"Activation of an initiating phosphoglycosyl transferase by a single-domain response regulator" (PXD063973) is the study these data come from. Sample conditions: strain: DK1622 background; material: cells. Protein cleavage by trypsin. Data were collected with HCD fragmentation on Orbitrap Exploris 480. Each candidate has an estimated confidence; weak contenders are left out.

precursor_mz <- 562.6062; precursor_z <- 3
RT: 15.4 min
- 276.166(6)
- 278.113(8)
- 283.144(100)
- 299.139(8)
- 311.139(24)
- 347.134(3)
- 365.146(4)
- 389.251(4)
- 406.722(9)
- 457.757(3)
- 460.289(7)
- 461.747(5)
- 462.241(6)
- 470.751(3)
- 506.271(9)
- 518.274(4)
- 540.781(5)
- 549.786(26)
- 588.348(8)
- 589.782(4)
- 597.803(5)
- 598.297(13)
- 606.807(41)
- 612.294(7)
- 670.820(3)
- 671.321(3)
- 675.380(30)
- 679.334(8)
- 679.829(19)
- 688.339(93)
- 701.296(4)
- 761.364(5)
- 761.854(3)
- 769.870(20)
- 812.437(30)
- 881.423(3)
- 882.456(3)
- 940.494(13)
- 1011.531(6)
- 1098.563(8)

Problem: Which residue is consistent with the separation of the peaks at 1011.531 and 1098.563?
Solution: That is a gap of 87.032, so it matches serine (S) (residue mass 87.032).

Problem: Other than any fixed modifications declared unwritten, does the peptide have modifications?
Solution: Nope.

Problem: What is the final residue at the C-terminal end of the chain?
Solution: Arginine (R)

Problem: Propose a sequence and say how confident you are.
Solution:
1. FYYNSAQHSQALTR, 99%

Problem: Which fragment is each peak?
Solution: 276.17 [y2], 278.11 [internal YN], 283.14 [a2], 311.14 [b2], 347.13 [internal YNS-H2O], 365.15 [internal YNS], 389.25 [y3], 406.72 [y7^2], 460.29 [y4], 461.75 [y8-H2O^2], 462.24 [y8-NH3^2], 470.75 [y8^2], 506.27 [y9^2], 540.78 [y10-H2O^2], 549.79 [y10^2], 588.35 [y5], 597.80 [y11-H2O^2], 598.30 [y11-NH3^2], 606.81 [y11^2], 675.38 [y6], 679.33 [y12-H2O^2], 679.83 [y12-NH3^2], 688.34 [y12^2], 761.36 [y13-NH3^2], 769.87 [y13^2], 812.44 [y7], 940.49 [y8], 1011.53 [y9], 1098.56 [y10]

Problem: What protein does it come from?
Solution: General secretion pathway protein A (MXAN_5765, Q1D0C1), residues 23 to 36.

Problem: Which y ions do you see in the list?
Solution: y2, y3, y4, y5, y6, y7, y8, y9, y10, y11, y12 and y13.

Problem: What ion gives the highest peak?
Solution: m/z: 283.144 | Ion: a2 | Description: the first 2 residues (FY), charge 1+, minus CO